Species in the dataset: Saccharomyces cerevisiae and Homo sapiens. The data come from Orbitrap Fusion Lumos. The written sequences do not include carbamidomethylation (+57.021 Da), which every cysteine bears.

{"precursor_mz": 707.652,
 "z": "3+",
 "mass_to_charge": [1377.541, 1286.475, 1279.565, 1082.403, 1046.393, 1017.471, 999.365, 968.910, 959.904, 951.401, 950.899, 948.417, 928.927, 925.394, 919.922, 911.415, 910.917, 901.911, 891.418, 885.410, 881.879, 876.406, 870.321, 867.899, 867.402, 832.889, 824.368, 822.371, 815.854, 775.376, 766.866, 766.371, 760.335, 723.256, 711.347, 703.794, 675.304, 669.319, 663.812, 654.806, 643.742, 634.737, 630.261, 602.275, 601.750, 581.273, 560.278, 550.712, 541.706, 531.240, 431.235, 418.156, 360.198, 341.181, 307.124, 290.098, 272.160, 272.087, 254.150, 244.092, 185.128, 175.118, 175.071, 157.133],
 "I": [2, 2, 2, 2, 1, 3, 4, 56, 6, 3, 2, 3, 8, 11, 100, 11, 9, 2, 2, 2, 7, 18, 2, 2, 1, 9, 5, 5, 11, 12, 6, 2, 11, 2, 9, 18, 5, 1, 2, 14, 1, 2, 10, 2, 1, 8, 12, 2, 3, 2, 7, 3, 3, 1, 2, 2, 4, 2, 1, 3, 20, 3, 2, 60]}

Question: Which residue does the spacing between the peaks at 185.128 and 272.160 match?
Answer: Measured gap 87.032 versus residue mass 87.032: a match to serine (S).

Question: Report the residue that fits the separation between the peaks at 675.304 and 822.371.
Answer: The observed gap, 147.067, agrees with the residue mass of phenylalanine (F), 147.068.

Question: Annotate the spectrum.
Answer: 175.118: y1 +R; 360.198: y3 +AN; 431.235: y4 +A; 560.278: y5 +E; 675.304: y6 +D; 822.371: y7 +F; 1046.393: y9 +GS[Phospho]; 601.750: y10 2+ +R; 630.261: y11 2+ +G; 703.794: y12 2+ +F; 760.335: y13 2+ +L; 824.368: y14 2+ +Q; 881.879: y15 2+ +D; 925.394: y16 2+ +S; 968.910: y17 2+ +S; 185.128: b2 +AI; 272.160: b3 +S; 602.275: b6 +SDQ; 948.417: y9-H3PO4; 581.273: y11-H3PO4 2+; 654.806: y12-H3PO4 2+; 711.347: y13-H3PO4 2+; 775.376: y14-H3PO4 2+; 815.854: y14-NH3 2+; 832.889: y15-H3PO4 2+; 876.406: y16-H3PO4 2+; 919.922: y17-H3PO4 2+; 959.904: y17-H2O 2+; 254.150: b3-H2O; 341.181: b4-H2O; 867.899: b17-H3PO4 2+; 157.133: a2; 175.071: internal SS; 244.092: internal DQ; 272.087: internal SSD-H2O; 290.098: internal SSD; 418.156: internal SSDQ

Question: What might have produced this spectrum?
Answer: AISSDQLFGRGS[Phospho]FDEAANR, probability 99%

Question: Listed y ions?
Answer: y1, y3, y4, y5, y6, y7, y9, y10, y11, y12, y13, y14, y15, y16 and y17.

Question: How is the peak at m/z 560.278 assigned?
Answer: m/z 560.278 corresponds to y5, i.e. the last 5 residues (EAANR), charge 1+.